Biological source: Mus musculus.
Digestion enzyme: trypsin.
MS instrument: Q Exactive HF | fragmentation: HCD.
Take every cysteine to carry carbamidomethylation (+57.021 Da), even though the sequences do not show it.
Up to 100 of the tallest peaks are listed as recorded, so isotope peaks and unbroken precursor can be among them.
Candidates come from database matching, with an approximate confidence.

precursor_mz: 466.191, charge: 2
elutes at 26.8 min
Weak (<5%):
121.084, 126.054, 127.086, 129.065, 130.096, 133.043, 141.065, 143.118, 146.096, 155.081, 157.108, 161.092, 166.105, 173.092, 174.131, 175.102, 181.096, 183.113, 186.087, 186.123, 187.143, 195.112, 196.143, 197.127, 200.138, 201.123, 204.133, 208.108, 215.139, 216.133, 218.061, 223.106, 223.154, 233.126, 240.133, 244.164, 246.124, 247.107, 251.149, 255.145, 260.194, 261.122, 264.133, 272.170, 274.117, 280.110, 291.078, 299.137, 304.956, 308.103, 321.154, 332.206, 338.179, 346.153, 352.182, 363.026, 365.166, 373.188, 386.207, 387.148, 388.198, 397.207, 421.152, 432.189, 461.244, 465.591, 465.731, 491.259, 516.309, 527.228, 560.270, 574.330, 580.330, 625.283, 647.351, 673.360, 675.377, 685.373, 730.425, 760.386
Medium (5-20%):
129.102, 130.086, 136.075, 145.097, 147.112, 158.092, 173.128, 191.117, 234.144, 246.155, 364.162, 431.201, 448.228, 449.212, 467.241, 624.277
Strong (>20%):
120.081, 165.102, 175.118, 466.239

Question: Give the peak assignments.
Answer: {"120.081": "Imm-F", "121.084": "Imm-F 13C", "129.102": "y1-H2O", "130.086": "y1-NH3", "133.043": "Imm-C(cam)", "136.075": "Imm-Y", "147.112": "y1", "186.123": "y2-H2O", "204.133": "y2", "280.110": "a2", "308.103": "b2", "346.153": "y3-H2O", "364.162": "y3", "365.166": "y3 13C", "387.148": "b3-H2O", "421.152": "internal CPY", "527.228": "y4", "624.277": "y5", "625.283": "y5 13C"}

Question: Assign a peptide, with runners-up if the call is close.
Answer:
1. FCPYCGK	almost certain, 98%

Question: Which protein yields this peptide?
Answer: Serine/threonine-protein kinase VRK3 (Vrk3, Q8K3G5), residues 18 to 24.

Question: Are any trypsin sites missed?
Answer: No site was missed.

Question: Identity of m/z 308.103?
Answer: The peak at m/z 308.103 is b2: the first 2 residues (FC), charge 1+.

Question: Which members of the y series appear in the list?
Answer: y1, y2, y3, y4 and y5.